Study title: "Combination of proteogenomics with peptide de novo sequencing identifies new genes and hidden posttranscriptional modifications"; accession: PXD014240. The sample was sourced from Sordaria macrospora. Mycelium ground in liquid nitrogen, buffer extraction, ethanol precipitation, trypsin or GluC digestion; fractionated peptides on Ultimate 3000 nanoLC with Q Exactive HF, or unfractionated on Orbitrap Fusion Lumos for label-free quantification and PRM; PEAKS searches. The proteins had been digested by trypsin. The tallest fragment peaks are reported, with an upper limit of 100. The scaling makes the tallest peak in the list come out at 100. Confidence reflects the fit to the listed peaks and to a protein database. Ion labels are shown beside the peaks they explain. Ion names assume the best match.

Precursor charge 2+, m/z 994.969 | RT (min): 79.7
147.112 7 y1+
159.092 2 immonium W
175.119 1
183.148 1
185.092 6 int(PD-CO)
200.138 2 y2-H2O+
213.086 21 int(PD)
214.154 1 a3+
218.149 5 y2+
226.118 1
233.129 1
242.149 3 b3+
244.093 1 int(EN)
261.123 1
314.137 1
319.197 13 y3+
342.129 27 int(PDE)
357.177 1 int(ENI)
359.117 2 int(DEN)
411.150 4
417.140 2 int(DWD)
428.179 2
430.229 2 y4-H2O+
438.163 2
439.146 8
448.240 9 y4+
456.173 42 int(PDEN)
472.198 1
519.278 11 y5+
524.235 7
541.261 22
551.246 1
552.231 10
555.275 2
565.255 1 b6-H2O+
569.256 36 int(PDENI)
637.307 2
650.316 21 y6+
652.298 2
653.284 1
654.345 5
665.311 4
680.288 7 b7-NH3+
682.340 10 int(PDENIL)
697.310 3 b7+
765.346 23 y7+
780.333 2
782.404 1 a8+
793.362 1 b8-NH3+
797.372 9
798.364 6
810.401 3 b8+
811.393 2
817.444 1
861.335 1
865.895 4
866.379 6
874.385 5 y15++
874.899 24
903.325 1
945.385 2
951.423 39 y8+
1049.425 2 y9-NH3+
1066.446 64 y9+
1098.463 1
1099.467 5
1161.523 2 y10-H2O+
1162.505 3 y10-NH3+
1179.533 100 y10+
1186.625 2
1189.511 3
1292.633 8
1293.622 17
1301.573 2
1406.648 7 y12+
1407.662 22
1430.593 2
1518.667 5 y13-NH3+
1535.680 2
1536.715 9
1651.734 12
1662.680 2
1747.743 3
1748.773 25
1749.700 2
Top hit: AGIPDENILDWDMAETAK [99%]
Chemical formula: C86H133N21O31S
Explained intensity: 66%
Cleavages seen: 13 of 17
Source protein: Saccharopine dehydrogenase [NAD(+), L-lysine-forming] (SMACR_02849, A0A8S8ZV45)
Taxon: Sordaria macrospora
Neutral mass: 1987.923 Da
Residues whose order the peaks leave open: A1-I3, P4-E6